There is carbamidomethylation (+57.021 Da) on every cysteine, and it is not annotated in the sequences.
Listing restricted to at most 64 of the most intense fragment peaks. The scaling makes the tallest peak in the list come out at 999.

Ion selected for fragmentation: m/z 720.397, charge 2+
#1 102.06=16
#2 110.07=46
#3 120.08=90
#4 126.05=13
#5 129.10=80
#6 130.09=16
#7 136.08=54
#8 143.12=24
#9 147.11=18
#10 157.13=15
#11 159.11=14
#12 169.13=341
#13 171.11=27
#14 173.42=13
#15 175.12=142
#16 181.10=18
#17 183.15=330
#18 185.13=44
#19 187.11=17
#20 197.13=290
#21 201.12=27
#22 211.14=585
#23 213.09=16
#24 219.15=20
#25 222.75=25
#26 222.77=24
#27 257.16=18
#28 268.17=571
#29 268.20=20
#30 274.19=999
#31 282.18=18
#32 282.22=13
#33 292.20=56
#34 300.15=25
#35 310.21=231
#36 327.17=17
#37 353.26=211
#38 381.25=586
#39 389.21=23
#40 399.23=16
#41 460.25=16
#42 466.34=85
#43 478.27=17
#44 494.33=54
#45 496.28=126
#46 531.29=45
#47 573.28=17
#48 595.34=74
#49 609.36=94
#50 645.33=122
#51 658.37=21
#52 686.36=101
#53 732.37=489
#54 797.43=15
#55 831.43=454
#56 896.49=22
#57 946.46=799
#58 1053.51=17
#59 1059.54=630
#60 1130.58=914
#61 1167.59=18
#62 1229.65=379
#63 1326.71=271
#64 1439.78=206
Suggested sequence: LPVALDVSNAADVR, probability 0.99
Theoretical neutral mass: 1438.7780 Da | Explained intensity: 92% | Bonds covered: 13 of 13 | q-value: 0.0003
What each peak is: {"175.12": "y_1", "274.19": "y_2", "389.21": "y_3", "460.25": "y_4", "531.29": "y_5", "645.33": "y_6", "732.37": "y_7", "831.43": "y_8", "946.46": "y_9", "1059.54": "y_10", "1130.58": "y_11", "1229.65": "y_12", "1326.71": "y_13", "211.14": "b_2", "310.21": "b_3", "381.25": "b_4", "494.33": "b_5", "609.36": "b_6", "257.16": "y_2-NH3", "292.20": "b_3-H2O", "183.15": "a_2", "282.22": "a_3", "353.26": "a_4", "466.34": "a_5", "1439.78": "precursor", "143.12": "int. VA-CO", "157.13": "int. AL-CO", "159.11": "int. VS-CO", "169.13": "int. PV-CO", "171.11": "int. VA", "185.13": "int. AL", "187.11": "int. VS", "197.13": "int. PV", "268.17": "int. PVA", "300.15": "int. ALD", "496.28": "int. PVALD", "595.34": "int. PVALDV"}

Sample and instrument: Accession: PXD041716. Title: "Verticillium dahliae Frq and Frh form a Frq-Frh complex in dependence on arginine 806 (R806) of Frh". The sample comes from Verticillium dahliae JR2. Conditions of this sample: strain: JR2; material: mycelium; medium: simulated xylem medium; time: 2 days; extract: GFP pull-down eluate. Proteolysis was carried out with trypsin. The mass spectrometer used for acquisition was Q Exactive HF. Peaks come from MaxQuant's processed lists, in which most multiply charged fragments are given as 1+.